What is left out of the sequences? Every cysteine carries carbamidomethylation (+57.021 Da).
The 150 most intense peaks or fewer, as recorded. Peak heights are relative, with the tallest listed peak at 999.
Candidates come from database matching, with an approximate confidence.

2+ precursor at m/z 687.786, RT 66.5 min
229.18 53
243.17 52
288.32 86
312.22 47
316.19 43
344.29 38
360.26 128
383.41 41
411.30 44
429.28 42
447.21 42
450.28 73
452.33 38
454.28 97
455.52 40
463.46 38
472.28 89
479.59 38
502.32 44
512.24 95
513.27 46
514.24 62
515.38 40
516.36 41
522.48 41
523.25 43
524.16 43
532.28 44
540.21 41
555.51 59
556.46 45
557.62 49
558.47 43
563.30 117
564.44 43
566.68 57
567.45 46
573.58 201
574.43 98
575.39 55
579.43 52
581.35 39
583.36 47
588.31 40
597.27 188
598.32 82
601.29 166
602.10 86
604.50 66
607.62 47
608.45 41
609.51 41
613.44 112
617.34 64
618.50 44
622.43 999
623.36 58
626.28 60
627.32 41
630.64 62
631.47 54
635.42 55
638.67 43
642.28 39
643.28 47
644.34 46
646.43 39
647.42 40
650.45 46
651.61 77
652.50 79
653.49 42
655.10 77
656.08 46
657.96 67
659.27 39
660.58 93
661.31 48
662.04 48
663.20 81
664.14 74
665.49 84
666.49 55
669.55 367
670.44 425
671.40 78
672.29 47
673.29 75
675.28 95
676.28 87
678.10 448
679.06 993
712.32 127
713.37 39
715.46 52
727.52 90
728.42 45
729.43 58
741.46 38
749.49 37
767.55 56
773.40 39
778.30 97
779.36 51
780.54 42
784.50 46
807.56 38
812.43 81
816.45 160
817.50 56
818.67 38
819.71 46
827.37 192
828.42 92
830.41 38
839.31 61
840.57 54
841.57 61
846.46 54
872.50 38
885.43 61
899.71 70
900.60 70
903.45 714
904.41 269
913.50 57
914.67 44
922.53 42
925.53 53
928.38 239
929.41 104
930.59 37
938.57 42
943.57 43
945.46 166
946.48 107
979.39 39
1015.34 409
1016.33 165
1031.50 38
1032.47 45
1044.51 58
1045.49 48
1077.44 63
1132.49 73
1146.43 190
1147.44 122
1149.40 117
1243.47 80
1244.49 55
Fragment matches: y4 450.28; y5 597.27; y6 712.32; y7 827.37; y8 928.38; y9 1015.34; y10 1146.43; y11 1243.47; y11(2+) 622.43; b2 229.18; b3 360.26; b4 447.21; b6 663.20; b7 778.30; y11-H2O(2+) 613.44; parent-H2O(2+) 679.06; y5 isotope 598.32; y6 isotope 713.37; b7 isotope 779.36; y7 isotope 828.42; y8 isotope 929.41; y9 isotope 1016.33; y10 isotope 1147.44; y11 isotope 1244.49
Candidates, best first: {"MPMSTDDFSSTR": "very strong, 99%"}
Share of listed intensity explained: 33% | Cleavages seen: 8 of 11 | Measured neutral mass: 1373.557 Da | Order taken from the database: S9-R12

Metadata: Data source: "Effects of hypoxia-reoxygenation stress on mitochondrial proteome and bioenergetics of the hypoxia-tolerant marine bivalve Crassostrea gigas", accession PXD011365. The sample material stems from Magallana gigas. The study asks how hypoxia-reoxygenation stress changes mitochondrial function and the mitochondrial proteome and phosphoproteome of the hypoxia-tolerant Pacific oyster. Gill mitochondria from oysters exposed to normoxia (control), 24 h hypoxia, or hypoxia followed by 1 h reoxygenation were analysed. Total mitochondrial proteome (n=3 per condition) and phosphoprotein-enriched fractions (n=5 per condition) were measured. Experimental condition: material: gill mitochondria; extract: phosphoprotein-enriched mitochondrial proteins. Peptides were produced with trypsin as the protease. Spectra were acquired by CID fragmentation. Fragment m/z values are accurate only to about 0.5.